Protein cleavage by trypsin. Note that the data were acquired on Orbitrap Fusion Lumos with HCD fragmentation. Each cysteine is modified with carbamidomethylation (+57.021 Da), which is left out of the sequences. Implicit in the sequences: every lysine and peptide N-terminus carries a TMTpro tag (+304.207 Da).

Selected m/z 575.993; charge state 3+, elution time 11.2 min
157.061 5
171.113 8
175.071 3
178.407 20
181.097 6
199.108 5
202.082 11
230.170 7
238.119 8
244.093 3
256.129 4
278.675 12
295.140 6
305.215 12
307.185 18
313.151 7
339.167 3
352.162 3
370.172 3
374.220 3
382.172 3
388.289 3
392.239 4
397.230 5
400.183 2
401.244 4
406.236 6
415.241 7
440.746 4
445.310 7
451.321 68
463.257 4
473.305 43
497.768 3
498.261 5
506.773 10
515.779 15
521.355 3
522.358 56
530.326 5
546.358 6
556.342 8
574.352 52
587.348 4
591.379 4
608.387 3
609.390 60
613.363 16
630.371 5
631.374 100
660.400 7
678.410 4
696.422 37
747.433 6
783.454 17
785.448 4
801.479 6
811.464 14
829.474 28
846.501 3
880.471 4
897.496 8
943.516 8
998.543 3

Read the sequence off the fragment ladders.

Precursor neutral mass is 1724.957 Da (m/z 575.993, charge state 3+).

y series (read from the C-terminus; start 19.018, water plus a proton):
y1 451.321: +432.303 = K(+304.21)
y2 522.358: +71.037 = A
y3 609.390: +87.032 = S
y4 696.422: +87.032 = S
y5 783.454: +87.032 = S
y6 897.496: +114.042 = N
y7 998.543: +101.047 = T
Remaining mass between the last y ion and MH+: 727.42 = a gap that this step does not resolve

b series (read from the N-terminus; start 1.007, a proton):
b2 473.305: +472.298 = tentatively A + P, after taking off the terminal +304.21, order unknown
b3 574.352: +101.047 = T
b4 631.374: +57.022 = G
b6 829.474: +198.100 = tentatively P + T, order unknown
b7 943.516: +114.042 = N

The complement of y 998.543 lies 97.05 from b 631.374: P

Combined: (472.298 Da)TGPTNSSSAK. These steps give only the mass of each gap.

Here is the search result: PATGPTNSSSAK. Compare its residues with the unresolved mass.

[TMTpro]-PA accounts for the 472.298 gap (calc. 472.297).
Peptide mass: 1724.955 Da (calculated).

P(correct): 99%
Matched peaks:
451.321 y1
522.358 y2
609.390 y3
696.422 y4
783.454 y5
897.496 y6
998.543 y7
473.305 b2
574.352 b3
631.374 b4
829.474 b6
943.516 b7
591.379 y3-H2O
678.410 y4-H2O
880.471 y6-NH3
556.342 b3-H2O
613.363 b4-H2O
811.464 b6-H2O
445.310 a2
546.358 a3
801.479 a6
157.061 internal SS-H2O
171.113 internal PT-CO
175.071 internal SS
181.097 internal PT-H2O
199.108 internal PT
202.082 internal NS
238.119 internal TGP-H2O
256.129 internal TGP
295.140 internal PTN-H2O
313.151 internal PTN
370.172 internal GPTN
400.183 internal PTNS
305.215 whole tag